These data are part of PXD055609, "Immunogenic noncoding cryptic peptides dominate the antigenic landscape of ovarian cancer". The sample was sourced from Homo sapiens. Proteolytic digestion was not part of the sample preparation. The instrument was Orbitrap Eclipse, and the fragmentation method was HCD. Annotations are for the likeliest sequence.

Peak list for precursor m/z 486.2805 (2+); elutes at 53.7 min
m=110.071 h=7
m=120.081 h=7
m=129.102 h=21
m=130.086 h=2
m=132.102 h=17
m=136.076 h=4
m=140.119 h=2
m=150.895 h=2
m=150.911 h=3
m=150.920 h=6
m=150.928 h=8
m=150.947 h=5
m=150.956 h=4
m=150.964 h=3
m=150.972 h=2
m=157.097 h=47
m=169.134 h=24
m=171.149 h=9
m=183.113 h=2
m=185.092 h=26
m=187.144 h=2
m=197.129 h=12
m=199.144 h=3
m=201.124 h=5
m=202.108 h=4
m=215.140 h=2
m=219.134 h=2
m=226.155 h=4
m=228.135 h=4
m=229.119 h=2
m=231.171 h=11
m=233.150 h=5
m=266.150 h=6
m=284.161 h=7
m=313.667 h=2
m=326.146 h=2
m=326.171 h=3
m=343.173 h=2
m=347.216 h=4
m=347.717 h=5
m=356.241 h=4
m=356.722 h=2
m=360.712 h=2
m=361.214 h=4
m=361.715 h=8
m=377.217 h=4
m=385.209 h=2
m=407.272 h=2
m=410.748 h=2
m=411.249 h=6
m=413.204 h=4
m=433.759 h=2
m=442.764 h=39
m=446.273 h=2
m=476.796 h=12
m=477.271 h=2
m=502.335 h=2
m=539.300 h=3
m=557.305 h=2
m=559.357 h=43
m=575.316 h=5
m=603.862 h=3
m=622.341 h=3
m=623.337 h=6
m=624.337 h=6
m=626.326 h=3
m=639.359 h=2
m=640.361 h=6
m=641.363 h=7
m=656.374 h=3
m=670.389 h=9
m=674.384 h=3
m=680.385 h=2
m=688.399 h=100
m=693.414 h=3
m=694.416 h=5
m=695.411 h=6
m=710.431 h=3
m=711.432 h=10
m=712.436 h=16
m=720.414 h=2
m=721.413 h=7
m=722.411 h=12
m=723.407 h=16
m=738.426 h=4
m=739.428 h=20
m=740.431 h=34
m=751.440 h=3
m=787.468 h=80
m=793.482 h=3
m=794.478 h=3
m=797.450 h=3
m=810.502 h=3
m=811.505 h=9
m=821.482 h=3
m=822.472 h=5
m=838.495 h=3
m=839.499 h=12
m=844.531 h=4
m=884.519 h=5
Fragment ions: 132.102 is y1, 233.150 is y2, 502.335 is y4, 559.357 is y5, 688.399 is y6, 787.468 is y7, 884.519 is y8, 442.764 is y8^2, 185.092 is b2, 284.161 is b3, 413.204 is b4, 626.326 is b6, 313.667 is b6^2, 215.140 is y2-18, 670.389 is y6-18, 433.759 is y8-18^2, 266.150 is b3-18, 157.097 is a2, 385.209 is a4, 477.271 is prec-18^2, 169.134 is internal PV-28, 197.129 is internal PV, 201.124 is internal VE-28, 229.119 is internal VE, 326.171 is internal PVE, 343.173 is internal EGR
Peptide candidates: {"SPVEGRITL": "firm"}
PTMs: none | Molecular formula: C42H74N12O14 | Calculated monoisotopic mass: 970.5447 Da | Mass error: +1.7 ppm | Bond coverage: 8 of 8 | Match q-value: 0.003 | Observed mass: 970.546 Da | Order not fixed by the main ion series: none